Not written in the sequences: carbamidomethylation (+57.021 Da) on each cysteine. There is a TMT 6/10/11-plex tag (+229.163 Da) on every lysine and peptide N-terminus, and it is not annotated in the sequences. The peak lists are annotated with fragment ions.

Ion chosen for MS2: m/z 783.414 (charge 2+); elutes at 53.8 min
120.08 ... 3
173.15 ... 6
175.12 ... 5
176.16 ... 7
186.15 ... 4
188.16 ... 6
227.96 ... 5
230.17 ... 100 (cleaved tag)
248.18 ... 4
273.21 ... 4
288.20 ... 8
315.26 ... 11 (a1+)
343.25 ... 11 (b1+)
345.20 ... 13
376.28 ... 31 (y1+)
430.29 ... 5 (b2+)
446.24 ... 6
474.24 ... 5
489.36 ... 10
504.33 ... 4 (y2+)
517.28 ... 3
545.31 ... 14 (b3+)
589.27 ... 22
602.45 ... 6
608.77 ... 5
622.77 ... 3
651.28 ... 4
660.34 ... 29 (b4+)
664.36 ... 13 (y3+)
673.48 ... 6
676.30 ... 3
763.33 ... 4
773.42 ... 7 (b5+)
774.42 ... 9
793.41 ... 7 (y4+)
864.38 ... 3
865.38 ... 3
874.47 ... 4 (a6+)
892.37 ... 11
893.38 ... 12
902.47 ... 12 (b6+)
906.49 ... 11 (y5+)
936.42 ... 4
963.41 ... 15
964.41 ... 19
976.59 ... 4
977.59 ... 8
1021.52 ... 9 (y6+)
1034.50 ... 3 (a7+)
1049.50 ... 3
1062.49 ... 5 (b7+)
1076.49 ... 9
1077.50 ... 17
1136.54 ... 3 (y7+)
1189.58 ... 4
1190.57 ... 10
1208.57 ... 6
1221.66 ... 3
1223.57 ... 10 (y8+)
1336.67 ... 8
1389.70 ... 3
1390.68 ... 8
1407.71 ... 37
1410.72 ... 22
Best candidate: LSDDLECQK
P(correct): 0.99
Explained intensity: 45% | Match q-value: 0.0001 | Source protein: Mushroom body defect, isoform H (mud, Q8IR55) | Taxon: Drosophila melanogaster | Residues the ladder does not order: none

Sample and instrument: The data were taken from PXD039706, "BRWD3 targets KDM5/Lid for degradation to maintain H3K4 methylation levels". The sample analysed here came from Drosophila melanogaster. The sample: material: embryos; time: 18-24 h after egg laying; extract: anti-HA immunoprecipitation; mixed conditions: BRWD3-HA IP and Oregon-R control IP, 3 replicates each. Digestion: trypsin. The fragmentation method was HCD, and the measurements were made on Orbitrap Fusion.